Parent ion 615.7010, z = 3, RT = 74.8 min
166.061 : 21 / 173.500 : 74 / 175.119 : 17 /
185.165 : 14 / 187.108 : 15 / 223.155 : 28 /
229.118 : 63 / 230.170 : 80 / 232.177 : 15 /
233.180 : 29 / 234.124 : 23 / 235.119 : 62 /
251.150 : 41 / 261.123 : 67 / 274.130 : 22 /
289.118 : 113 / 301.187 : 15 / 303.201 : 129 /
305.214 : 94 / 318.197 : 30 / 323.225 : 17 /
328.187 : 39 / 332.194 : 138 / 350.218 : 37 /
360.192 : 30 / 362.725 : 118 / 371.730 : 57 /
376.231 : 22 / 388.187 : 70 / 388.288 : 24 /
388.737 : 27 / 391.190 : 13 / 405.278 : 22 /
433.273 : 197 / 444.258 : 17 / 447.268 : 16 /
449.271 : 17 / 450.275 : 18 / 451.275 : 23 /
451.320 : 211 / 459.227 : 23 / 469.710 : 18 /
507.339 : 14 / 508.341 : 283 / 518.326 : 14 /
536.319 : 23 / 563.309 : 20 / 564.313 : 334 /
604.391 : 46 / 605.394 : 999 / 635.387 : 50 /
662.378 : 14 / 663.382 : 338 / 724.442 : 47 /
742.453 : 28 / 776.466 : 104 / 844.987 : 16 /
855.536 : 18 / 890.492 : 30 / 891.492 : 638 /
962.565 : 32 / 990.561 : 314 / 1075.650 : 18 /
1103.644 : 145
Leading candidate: [+304.2071]-QMVIDVLHPGK[+304.2071]
Probability correct: 99%
PTMs: a TMTpro tag on the N-terminus and a TMTpro tag on K11
Precursor mass error: -1.5 ppm
Matched intensity: 78%
Bonds covered: 10 of 10
Ions assigned: y1+ (451.320), y2+ (508.341), y3+ (605.394), y3++ (303.201), y4+ (742.453), y4++ (371.730), y5+ (855.536), b1+ (433.273), b2+ (564.313), b3+ (663.382), b4+ (776.466), b5+ (891.492), b6+ (990.561), b7+ (1103.644), y4-H2O+ (724.442), a1+ (405.278), a2+ (536.319), a3+ (635.387), a6+ (962.565), a7+ (1075.650), int LH-CO (223.155), int ID (229.118), int HP (235.119), int LH (251.150), int VID (328.187), int VLH (350.218), int VLHP (447.268), int MVID (459.227), cleaved tag (305.214)

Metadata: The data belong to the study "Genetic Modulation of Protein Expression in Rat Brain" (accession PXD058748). The analysed material came from Rattus norvegicus. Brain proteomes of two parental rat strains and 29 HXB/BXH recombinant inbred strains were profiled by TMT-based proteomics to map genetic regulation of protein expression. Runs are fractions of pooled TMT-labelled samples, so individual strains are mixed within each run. Cleaved with trypsin. Acquisition details: instrument Orbitrap Fusion, fragmentation HCD.